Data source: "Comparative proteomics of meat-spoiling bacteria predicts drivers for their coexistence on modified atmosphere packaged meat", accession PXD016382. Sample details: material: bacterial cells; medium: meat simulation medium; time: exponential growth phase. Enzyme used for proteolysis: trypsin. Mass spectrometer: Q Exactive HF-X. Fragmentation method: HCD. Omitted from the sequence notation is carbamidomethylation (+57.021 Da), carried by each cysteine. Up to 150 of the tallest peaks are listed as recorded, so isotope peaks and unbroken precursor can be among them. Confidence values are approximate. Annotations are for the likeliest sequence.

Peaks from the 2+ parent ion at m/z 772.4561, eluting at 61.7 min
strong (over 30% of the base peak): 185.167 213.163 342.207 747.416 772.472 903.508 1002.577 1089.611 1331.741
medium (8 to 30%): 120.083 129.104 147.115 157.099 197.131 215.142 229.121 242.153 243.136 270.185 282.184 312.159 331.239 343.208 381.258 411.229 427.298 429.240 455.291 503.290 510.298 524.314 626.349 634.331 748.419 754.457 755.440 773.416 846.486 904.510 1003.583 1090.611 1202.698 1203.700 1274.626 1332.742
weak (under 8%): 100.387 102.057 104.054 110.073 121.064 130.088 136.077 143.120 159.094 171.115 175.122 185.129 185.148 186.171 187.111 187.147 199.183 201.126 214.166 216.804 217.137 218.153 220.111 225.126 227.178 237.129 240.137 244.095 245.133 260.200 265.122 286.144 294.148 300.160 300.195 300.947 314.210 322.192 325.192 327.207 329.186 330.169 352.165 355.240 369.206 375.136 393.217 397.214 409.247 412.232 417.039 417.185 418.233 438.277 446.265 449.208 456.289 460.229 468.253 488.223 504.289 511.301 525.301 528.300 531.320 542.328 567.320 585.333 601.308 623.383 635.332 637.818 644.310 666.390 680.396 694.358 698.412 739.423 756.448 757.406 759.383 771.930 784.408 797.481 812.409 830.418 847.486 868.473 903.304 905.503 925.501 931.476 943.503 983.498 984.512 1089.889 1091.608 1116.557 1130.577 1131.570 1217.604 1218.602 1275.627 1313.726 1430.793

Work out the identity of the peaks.
147.115  y_1 +K
260.200  y_2 +I
331.239  y_3 +A
446.265  y_4 +D
503.290  y_5 +G
634.331  y_6 +M
747.416  y_7 +L
846.486  y_8 +V
903.508  y_9 +G
1002.577  y_10 +V
1089.611  y_11 +S
1202.698  y_12 +I
1331.741  y_13 +E
213.163  b_2 +IV
342.207  b_3 +E
455.291  b_4 +I
542.328  b_5 +S
698.412  b_7 +VG
797.481  b_8 +V
129.104  y_1-18
130.088  y_1-17
429.240  y_4-17
1313.726  y_13-18
524.314  b_5-18
623.383  b_6-18
185.167  a_2
314.210  a_3
427.298  a_4
157.099  int(VG)
185.129  int(AI)
187.111  int(SV)
201.126  int(IS)
215.142  int(EI-28)
217.137  int(LM-28)
225.126  int(EI-18)
229.121  int(VE)
243.136  int(EI)
244.095  int(GDA)
245.133  int(LM)
270.185  int(GVL)
282.184  int(ISV-18)
300.160  int(DAI)
300.195  int(ISV)
312.159  int(EIS-18)
330.169  int(EIS)
375.136  int(MGDA)
417.185  int(LMGD)
102.057  E immonium
104.054  M immonium
186.171  a_2+i
214.166  b_2+i
343.208  b_3+i
504.289  y_5+i
635.332  y_6+i
748.419  y_7+i
847.486  y_8+i
904.510  y_9+i
1003.583  y_10+i
1090.611  y_11+i
1091.608  y_11+2i
1203.700  y_12+i
1332.742  y_13+i

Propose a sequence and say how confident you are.
IVEISVGVLMGDAIK - 99%

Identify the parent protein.
Ribose-phosphate pyrophosphokinase (prs, A0AAW9JZW1, Carnobacterium maltaromaticum), residues 292 to 306.

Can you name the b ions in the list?
b2, b3, b4, b5, b7 and b8.